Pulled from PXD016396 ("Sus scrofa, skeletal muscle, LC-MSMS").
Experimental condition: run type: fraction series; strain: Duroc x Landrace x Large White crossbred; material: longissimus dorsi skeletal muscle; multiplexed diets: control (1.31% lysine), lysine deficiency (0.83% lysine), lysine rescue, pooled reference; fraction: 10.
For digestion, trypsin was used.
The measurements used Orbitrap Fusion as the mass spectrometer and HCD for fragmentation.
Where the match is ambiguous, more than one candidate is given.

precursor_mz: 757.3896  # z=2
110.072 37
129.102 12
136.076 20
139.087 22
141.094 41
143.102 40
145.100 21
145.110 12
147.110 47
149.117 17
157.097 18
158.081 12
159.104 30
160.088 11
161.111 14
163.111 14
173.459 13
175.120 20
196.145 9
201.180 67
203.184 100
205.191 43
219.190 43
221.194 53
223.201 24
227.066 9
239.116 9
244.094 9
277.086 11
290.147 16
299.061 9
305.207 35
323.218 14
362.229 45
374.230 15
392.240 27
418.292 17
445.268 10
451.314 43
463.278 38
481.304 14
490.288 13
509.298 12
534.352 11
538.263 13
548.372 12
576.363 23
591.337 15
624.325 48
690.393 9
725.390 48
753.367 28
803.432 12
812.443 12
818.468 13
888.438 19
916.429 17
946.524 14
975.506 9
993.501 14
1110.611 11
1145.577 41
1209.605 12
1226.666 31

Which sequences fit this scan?
(itraq8)-GFDEYM(ox)K(itraq8)
Match probability: 98%

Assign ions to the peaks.
624.325 b3+, 725.390 precursor-CH4SO++, 362.229 b1+, 451.314 y1+, 305.207 tag ion, 753.367 b4+, 136.076 Imm-Y, 888.438 a5+, 916.429 b5+, 481.304 a2+, 509.298 b2+, 534.352 y2-CH4SO+

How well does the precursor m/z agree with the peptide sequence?
A theoretical m/z of 757.3945 puts the error at -6.4 ppm.

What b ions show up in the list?
b1, b2, b3, b4 and b5.

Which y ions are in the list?
y1.